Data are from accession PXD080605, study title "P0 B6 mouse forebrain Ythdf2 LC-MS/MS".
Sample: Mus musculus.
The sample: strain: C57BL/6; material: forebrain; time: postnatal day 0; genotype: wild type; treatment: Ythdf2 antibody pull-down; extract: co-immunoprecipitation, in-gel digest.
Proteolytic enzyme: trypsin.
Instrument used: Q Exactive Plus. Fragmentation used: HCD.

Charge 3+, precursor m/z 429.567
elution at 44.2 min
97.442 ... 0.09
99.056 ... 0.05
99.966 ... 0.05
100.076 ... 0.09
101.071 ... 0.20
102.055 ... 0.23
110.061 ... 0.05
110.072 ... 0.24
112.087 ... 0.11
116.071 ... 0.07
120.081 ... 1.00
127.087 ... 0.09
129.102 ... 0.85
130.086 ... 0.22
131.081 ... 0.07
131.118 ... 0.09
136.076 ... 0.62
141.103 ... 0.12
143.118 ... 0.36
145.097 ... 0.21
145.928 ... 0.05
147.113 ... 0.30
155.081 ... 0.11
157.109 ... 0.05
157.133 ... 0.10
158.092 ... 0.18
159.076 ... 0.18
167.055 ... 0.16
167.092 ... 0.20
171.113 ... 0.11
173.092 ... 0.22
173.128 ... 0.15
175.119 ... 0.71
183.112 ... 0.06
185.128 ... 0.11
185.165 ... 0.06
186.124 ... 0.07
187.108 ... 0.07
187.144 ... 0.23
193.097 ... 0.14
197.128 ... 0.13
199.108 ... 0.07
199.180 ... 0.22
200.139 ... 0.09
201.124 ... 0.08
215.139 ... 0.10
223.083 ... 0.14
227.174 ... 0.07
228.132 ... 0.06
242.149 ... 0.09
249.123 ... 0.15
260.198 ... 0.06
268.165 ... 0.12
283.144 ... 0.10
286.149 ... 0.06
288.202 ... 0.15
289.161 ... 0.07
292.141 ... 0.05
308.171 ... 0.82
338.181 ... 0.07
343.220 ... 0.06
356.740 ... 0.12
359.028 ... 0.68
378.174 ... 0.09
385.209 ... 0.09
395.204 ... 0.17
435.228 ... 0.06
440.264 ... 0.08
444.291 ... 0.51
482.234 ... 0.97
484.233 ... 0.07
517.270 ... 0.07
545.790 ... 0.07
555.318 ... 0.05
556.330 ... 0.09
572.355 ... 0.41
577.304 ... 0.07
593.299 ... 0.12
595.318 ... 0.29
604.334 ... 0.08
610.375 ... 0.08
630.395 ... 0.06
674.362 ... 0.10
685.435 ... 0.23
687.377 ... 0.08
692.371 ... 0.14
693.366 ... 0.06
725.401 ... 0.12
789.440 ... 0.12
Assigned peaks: 175.119 is y1 +R | 338.181 is y2 +Y | 395.204 is y3 +G | 482.234 is y4 +S | 595.318 is y5 +I | 171.113 is b1 +[Carbamidomethyl]-I | 308.171 is b2 +H | 593.299 is b5 +PTS | 692.371 is b6 +V | 157.109 is y1-H2O | 158.092 is y1-NH3 | 378.174 is y3-NH3 | 577.304 is y5-H2O | 289.161 is y5-H2O²⁺ | 674.362 is b6-H2O | 143.118 is a1 | 385.209 is internal PTSV | 110.072 is immonium H | 112.087 is immonium R-NH3 | 136.076 is immonium Y
Best hit: [Carbamidomethyl]-IHPTSVISGYR - 0.60; IH[Carbamidomethyl]PTSVISGYR - 0.25
The site of the modification is ambiguous.
Measured neutral mass: 1285.679 Da